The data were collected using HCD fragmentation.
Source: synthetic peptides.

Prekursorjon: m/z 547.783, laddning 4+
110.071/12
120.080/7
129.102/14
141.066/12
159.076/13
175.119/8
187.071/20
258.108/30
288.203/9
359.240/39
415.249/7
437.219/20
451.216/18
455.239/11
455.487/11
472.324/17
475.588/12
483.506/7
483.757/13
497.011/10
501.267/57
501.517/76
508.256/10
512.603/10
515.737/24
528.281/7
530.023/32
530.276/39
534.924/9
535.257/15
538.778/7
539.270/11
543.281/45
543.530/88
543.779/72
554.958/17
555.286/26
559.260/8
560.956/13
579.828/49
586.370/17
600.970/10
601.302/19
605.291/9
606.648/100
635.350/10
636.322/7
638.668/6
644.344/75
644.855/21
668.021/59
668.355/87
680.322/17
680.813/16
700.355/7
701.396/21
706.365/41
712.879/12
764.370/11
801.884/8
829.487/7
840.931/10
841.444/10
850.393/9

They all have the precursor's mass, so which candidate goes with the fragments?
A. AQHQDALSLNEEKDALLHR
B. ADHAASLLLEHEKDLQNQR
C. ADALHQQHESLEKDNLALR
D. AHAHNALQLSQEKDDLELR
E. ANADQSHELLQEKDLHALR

ADALHQQHESLEKDNLALR, listed as C.

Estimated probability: 99%
Fragment assignments: immonium H at 110.071, a2+ at 159.076, y1+ at 175.119, b2+ at 187.071, b3+ at 258.108, y2+ at 288.203, y3+ at 359.240, y7++ at 415.249, b8++ at 451.216, y4+ at 472.324, y12+++ at 475.588, y16++++ at 483.506, y16++++ 13C at 483.757, y17++++ at 501.267, y17++++ 13C at 501.517, b5+ at 508.256, b9++ at 515.737, y18++++ at 530.023, y18++++ 13C at 530.276, b14+++ at 534.924, b14+++ 13C at 535.257, prec-H2O++++ at 543.281, prec-NH3++++ at 543.530, prec-NH3++++ 13C at 543.779, b10++ at 559.260, y14+++ at 560.956, y10++ at 579.828, y5+ at 586.370, y15+++ at 606.648, y11-H2O++ at 635.350, y11++ at 644.344, y17+++ at 668.021, y17+++ 13C at 668.355, b12++ at 680.322, y6+ at 701.396, y18+++ at 706.365, y12++ at 712.879, b7+ at 764.370, b14++ at 801.884, y7+ at 829.487, y14++ at 840.931, b15-NH3++ at 850.393